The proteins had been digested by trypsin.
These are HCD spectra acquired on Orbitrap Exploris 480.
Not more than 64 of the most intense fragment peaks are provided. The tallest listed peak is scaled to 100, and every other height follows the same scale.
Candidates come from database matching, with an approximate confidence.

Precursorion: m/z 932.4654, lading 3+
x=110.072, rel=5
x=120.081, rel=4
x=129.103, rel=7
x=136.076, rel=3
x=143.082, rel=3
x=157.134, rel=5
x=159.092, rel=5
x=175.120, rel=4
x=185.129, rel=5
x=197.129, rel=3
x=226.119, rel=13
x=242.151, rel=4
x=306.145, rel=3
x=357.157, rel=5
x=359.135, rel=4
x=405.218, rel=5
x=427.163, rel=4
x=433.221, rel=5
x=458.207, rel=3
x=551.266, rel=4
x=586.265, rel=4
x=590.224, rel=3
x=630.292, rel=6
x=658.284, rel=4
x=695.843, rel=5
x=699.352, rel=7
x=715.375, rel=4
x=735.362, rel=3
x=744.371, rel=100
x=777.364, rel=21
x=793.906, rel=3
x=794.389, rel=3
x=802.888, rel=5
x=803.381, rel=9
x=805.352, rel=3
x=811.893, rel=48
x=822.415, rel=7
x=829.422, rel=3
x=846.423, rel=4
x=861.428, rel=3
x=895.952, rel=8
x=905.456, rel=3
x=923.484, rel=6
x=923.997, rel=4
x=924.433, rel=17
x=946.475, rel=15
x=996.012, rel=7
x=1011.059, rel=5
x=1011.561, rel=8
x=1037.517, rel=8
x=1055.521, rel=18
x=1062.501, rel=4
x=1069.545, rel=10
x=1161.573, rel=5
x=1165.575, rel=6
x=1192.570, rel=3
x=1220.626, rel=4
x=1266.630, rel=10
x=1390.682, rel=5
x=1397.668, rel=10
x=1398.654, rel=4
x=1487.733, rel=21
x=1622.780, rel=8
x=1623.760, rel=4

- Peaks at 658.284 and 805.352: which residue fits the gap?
  The interval measures 147.068 and matches phenylalanine (F), residue mass 147.068.

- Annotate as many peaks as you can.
  110.072 (imm. H); 120.081 (imm. F); 136.076 (imm. Y); 157.134 (a2); 159.092 (imm. W); 175.120 (y1); 185.129 (b2); 197.129 (int VP); 306.145 (int TFG); 359.135 (int DGW); 433.221 (int PPTH); 630.292 (a6); 658.284 (b6); 695.843 (y12(2+)); 735.362 (y13-18(2+)); 744.371 (y13(2+)); 777.364 (a7); 793.906 (y14(2+)); 805.352 (b7); 822.415 (y15(2+)); 829.422 (y7); 895.952 (y16(2+)); 946.475 (y17(2+)); 996.012 (y18(2+)); 1037.517 (y9-18); 1055.521 (y9); 1069.545 (y19(2+)); 1192.570 (y10); 1390.682 (y12); 1487.733 (y13)

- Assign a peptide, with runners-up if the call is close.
  LADDGWFVTFGVPPTHPETGYGYIR [very likely]